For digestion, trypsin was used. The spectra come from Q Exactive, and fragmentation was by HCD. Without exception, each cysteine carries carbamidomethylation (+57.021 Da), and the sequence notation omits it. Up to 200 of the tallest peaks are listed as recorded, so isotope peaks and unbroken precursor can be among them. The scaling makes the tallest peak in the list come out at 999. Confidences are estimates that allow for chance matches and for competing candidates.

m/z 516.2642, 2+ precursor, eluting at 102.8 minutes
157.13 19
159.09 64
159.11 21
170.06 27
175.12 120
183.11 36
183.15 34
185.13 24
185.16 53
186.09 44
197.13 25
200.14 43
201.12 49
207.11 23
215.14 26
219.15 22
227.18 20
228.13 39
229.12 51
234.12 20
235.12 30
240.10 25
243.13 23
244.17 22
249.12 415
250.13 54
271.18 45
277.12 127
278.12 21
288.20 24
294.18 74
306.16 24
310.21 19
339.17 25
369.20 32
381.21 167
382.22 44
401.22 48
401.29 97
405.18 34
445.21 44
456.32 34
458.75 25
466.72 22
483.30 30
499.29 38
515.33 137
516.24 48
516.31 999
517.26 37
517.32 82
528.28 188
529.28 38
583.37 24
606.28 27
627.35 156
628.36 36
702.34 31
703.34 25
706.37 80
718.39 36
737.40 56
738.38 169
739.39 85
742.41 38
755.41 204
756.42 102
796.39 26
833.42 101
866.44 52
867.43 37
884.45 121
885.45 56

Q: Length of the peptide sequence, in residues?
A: The peptide has 8 residues.

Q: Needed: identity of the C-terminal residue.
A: Lysine, i.e. K.

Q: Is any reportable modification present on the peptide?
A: The answer is no.

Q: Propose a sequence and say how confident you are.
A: {"FEQVFSFK": "99%"}

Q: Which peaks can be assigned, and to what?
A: int(QV-CO) at 200.14 | int(QV) at 228.13 | a2+ at 249.12 | a2+ isotope at 250.13 | b2+ at 277.12 | b2+ isotope at 278.12 | y2+ at 294.18 | y6-H2O++ at 369.20 | y3+ at 381.21 | y3+ isotope at 382.22 | b3+ at 405.18 | y4+ at 528.28 | y4+ isotope at 529.28 | y5+ at 627.35 | y5+ isotope at 628.36 | y6-H2O+ at 737.40 | y6-NH3+ at 738.38 | y6-NH3+ isotope at 739.39 | y6+ at 755.41 | y6+ isotope at 756.42 | y7-H2O+ at 866.44 | y7-H2O+ isotope at 867.43 | y7+ at 884.45 | y7+ isotope at 885.45

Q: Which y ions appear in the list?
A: y2, y3, y4, y5, y6 and y7.